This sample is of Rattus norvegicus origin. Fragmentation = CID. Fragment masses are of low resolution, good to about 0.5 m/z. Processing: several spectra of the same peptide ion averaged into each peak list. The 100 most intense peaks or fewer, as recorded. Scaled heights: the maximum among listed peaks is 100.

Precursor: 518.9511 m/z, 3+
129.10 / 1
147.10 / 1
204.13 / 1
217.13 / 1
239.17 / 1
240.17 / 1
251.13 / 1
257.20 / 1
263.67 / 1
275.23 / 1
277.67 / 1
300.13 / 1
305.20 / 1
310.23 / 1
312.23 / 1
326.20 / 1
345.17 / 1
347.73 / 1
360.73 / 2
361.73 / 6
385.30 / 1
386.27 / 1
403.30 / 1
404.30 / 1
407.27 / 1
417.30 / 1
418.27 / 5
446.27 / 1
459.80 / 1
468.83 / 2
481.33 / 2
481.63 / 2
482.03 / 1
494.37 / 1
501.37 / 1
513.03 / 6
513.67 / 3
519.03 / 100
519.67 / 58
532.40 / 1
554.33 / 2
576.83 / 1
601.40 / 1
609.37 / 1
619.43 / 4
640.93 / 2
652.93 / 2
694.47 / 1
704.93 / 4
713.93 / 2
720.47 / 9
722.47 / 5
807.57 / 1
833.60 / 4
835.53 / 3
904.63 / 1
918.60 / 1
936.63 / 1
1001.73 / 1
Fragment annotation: 147.10 y1+ +K, 275.23 y2+ +K, 403.30 y3+ +Q, 532.40 y4+ +E, 619.43 y5+ +S, 310.23 y5++, 720.47 y6+ +T, 360.73 y6++, 833.60 y7+ +L, 417.30 y7++, 904.63 y8+ +A, 1001.73 y9+ +P, 501.37 y9++, 652.93 y11++ +RF, 481.33 y12+++ +H, 251.13 b2+ +(ac)-AH, 407.27 b3+ +R, 204.13 b3++, 554.33 b4+ +F, 277.67 b4++, 326.20 b5++ +P, 722.47 b6+ +A, 361.73 b6++, 835.53 b7+ +L, 418.27 b7++, 936.63 b8+ +T, 468.83 b8++, 576.83 b10++ +SE, 640.93 b11++ +Q, 704.93 b12++ +K, 257.20 y2-H2O+, 385.30 y3-H2O+, 386.27 y3-NH3+, 601.40 y5-H2O+, 918.60 b8-H2O+, 459.80 b8-H2O++
Leading candidate: (ac)-AHRFPALTSEQKK, probability 0.99
Modified residues: acetylation on the N-terminus
Formula: C69H111N21O20
Theoretical neutral mass: 1553.8314 Da
Share of listed intensity explained: 27%
Protein match: Fructose-bisphosphate aldolase B (Aldob, P00884)
Species: Rattus norvegicus